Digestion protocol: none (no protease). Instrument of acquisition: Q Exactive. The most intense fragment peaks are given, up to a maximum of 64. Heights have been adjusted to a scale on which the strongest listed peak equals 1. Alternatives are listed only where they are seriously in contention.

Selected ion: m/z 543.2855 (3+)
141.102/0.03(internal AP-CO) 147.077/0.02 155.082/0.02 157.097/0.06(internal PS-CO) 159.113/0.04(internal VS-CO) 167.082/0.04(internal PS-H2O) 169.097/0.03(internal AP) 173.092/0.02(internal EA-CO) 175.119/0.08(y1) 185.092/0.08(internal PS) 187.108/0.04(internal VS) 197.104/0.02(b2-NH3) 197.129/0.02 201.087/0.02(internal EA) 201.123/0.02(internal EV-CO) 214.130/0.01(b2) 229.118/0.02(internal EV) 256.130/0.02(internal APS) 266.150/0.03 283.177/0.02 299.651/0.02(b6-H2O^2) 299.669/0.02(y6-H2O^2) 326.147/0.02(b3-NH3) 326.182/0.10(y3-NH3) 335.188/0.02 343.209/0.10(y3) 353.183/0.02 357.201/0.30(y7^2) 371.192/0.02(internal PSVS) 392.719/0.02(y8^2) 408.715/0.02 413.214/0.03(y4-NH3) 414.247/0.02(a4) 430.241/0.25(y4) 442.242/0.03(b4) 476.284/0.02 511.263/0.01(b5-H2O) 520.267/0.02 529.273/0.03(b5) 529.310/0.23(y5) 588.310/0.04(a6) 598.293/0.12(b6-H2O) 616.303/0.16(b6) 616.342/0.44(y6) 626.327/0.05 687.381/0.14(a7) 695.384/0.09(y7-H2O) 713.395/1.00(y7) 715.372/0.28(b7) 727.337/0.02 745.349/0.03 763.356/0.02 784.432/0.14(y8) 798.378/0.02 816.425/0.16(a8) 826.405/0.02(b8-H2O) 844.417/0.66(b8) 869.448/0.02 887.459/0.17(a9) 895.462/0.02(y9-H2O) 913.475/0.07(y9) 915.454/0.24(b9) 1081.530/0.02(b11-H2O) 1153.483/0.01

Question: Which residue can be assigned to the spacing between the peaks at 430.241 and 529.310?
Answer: Delta = 99.069; match: valine (V) (residue mass 99.068).

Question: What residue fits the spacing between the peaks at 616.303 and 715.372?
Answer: Gap: 99.069 | Match: valine (V) | Residue mass: 99.068

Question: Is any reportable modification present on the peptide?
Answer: No modification to report.

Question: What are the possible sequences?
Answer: GREVSSVEAPSVSPAR
Estimated confidence: firm

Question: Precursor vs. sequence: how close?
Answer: The error is +1.3 ppm relative to the theoretical m/z of 543.2848.

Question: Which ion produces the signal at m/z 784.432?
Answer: m/z 784.432 corresponds to y8, i.e. the last 8 residues (APSVSPAR), charge 1+.

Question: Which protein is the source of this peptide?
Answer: Low-density lipoprotein receptor-related protein 12 (Lrp12, Q8BUJ9, Mus musculus), residues 707 to 722.